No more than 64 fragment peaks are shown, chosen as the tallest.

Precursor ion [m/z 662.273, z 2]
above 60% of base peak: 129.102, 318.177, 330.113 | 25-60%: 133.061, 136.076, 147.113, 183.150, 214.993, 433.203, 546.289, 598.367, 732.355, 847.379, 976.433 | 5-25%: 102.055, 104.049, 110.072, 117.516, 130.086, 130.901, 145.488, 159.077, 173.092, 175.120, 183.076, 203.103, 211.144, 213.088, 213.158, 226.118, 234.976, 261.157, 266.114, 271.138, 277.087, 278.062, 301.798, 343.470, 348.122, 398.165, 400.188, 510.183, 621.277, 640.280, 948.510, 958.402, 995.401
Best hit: EAM[Oxidation]EDGEIDGNK, 99%
Intensity explained: 52%; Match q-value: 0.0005; Residues whose order the peaks leave open: E1-M3, G6-E7
Peaks accounted for: 147.113 is y1; 261.157 is y2; 318.177 is y3; 433.203 is y4; 546.289 is y5; 732.355 is y7; 847.379 is y8; 976.433 is y9; 348.122 is b3; 129.102 is y1-H2O; 130.086 is y1-NH3; 958.402 is y9-H2O; 183.076 is b2-H2O; 330.113 is b3-H2O; 102.055 is a1; 173.092 is a2; 277.087 is int(M[Oxidation]E)

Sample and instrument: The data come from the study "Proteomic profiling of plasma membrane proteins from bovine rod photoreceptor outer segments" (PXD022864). Species listed for the study: Bos taurus and Mus musculus. Conditions of this sample: material: retina serial section; section number: 6. Digestion enzyme: trypsin. Tandem mass spectra were obtained on Q Exactive HF by means of HCD fragmentation.